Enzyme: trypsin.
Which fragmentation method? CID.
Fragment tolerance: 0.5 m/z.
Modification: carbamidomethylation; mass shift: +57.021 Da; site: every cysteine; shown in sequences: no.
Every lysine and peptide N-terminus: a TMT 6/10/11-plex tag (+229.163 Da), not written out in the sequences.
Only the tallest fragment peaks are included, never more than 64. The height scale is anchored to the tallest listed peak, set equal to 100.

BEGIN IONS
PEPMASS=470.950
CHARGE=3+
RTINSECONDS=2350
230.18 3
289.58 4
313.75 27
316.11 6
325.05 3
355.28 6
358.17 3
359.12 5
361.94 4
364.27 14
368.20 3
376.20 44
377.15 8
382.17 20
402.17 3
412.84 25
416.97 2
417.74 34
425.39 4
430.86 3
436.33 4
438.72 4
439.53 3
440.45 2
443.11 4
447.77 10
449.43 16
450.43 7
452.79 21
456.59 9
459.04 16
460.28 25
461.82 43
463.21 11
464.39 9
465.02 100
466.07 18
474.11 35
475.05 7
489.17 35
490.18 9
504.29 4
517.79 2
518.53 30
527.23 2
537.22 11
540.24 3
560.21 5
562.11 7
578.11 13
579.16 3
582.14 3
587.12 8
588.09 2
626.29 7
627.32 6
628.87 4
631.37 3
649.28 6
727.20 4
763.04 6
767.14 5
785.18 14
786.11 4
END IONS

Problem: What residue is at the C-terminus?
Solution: Lysine [K].

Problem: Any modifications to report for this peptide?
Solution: Modifications to report: none.

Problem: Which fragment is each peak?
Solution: y1 376.20; y2 489.17; y3 626.29; y3^2 313.75; y4^2 364.27; y5^2 412.84; b2 474.11; b3 587.12; b5 785.18; b6^2 461.82; y6-H2O^2 460.28; b6-H2O^2 452.79; prec-H2O^3 465.02; y1+i 377.15; b2+i 475.05; y2+i 490.18; b3+i 588.09; b5+i 786.11

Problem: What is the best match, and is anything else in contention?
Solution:
#1 EDLPTHLK [confident]

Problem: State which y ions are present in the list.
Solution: y1, y2, y3, y4 and y5.

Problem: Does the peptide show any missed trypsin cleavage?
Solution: Missed cleavages: none.

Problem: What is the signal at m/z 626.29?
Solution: The m/z 626.29 peak is y3, meaning the last 3 residues (HLK), charge 1+.

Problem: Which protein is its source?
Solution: TNF receptor-associated factor 4 (Traf4, Q61382), residues 233 to 240.